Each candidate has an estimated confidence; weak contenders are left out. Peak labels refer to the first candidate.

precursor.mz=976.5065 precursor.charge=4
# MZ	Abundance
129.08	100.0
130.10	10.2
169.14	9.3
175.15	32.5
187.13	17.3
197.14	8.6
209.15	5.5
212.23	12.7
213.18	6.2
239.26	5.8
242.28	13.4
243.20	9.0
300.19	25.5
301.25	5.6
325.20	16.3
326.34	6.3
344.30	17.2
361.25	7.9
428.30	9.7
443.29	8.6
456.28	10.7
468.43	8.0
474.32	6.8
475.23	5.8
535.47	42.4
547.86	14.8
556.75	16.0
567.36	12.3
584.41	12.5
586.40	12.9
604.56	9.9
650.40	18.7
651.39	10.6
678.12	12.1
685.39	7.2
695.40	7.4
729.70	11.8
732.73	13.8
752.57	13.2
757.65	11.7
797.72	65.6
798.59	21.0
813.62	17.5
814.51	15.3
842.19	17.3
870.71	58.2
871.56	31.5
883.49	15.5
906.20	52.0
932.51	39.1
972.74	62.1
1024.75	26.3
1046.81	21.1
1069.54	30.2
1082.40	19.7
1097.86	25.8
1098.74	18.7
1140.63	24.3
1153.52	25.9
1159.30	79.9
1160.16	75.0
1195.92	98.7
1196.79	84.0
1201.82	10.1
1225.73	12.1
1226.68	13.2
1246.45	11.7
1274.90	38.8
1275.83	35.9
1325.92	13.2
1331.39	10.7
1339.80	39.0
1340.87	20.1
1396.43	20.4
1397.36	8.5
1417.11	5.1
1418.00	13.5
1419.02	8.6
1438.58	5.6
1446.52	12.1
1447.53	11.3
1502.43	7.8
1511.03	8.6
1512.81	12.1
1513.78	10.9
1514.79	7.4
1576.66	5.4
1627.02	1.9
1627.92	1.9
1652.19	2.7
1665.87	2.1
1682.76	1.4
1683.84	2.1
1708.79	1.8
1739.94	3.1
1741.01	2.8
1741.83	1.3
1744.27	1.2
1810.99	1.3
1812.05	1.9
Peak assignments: 175.15 y1 +R, 361.25 y3 +AD, 474.32 y4 +I, 932.51 y9, 1069.54 y10 +H, 535.47 y10²⁺, 1140.63 y11 +A, 842.19 y16²⁺, 1739.94 y17 +G, 870.71 y17²⁺, 1810.99 y18 +A, 906.20 y18²⁺, 650.40 y19³⁺ +H, 1097.86 y21²⁺ +FV, 1195.92 y23²⁺ +PV, 797.72 y23³⁺, 1246.45 y24²⁺ +T, 1274.90 y25²⁺ +G, 1446.52 y28²⁺ +TLE, 1201.82 y34³⁺, 187.13 b2 +DA, 300.19 b3 +I, 428.30 b4 +K, 752.57 b7 +PNL, 883.49 b8 +M, 556.75 b10²⁺ +QT, 1225.73 b11 +L, 678.12 b12²⁺ +E, 1512.81 b14 +GT, 1046.81 b19²⁺, 1082.40 b20²⁺ +A, 1159.30 b22²⁺ +GP, 1417.11 b27²⁺, 456.28 y4-H2O, 1665.87 y16-NH3, 169.14 b2-H2O, 604.56 y18³⁺ or b11-H2O²⁺, 1513.78 b14 iso1, 1741.01 y17 iso1
Hits: {"DAIKPNLMQTLEGTPVFVHAGPFANIAHGNSSIIADR at M+1": "about even, 45%", "DAIKPNLMQTLEGTPVFVHAGPFAN[Deamidated]IAHGNSSIIADR": "less likely, 25%", "none of these": "less likely, 30%"}
Measured neutral mass: 3901.997 Da (M+1 peak)

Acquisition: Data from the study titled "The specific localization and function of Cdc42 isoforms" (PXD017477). Species of origin: Homo sapiens. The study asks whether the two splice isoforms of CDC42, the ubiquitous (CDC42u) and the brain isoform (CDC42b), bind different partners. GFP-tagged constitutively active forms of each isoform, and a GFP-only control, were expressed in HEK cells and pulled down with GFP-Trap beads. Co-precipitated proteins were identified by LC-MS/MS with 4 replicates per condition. Sample details: strain: HEK; material: cell lysate; extract: GFP-Trap immunoprecipitation, on-bead trypsin/LysC digest; time: 2 days after transfection. Digestion protease: trypsin. Instrument used: Orbitrap Fusion. Fragmentation used: HCD. Low-resolution MS/MS; allow 0.5 m/z on fragment masses.